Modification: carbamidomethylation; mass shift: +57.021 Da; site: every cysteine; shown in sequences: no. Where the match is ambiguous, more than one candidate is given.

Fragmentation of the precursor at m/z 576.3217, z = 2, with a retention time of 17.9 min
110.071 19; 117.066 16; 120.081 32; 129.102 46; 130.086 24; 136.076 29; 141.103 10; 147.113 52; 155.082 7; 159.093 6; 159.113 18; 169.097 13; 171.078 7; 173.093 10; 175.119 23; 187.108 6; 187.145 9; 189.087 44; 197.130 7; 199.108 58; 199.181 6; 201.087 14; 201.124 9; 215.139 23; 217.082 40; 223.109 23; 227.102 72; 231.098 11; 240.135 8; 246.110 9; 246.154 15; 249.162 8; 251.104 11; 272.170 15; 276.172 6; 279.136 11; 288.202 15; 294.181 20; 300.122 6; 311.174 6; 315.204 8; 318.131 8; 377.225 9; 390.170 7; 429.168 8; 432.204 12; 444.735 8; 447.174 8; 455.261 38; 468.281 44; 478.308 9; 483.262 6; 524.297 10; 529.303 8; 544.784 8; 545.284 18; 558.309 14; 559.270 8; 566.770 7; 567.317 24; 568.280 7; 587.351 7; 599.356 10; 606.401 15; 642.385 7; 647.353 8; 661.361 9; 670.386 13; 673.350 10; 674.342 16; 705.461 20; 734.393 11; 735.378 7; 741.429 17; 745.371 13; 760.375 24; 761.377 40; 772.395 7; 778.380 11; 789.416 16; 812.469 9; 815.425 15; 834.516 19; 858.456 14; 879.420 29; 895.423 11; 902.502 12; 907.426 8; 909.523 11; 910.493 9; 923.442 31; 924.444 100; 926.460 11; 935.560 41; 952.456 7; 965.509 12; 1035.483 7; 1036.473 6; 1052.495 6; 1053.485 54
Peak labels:
- imm F, 120.081
- y1-H2O, 129.102
- y1-NH3, 130.086
- y1, 147.113
- a2, 189.087
- b2, 217.082
- y2-H2O, 276.172
- y2, 294.181
- b3-H2O, 300.122
- b3, 318.131
- b4-H2O, 429.168
- b4, 447.174
- y8^2, 468.281
- y4, 478.308
- y9-NH3^2, 524.297
- precursor-H2O^2, 567.317
- y5, 606.401
- b6, 674.342
- y6, 705.461
- b7, 745.371
- y7, 834.516
- b8, 858.456
- y8, 935.560
Proposed peptide: SETEVKAIFK (prob. 99%)
Modifications: none
Chemical formula: C52H86N12O17
Matched intensity: 30%
Cleavages seen: 8 of 9
Residues whose order the peaks leave open: S1-E2

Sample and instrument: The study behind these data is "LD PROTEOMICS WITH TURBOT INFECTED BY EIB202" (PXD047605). Origin (species): Scophthalmus maximus. The sample: material: liver lipid droplets; time: 48 hours post-injection; treatment: PBS injection (control). Digested with trypsin. The spectra come from Q Exactive HF, and fragmentation was by HCD.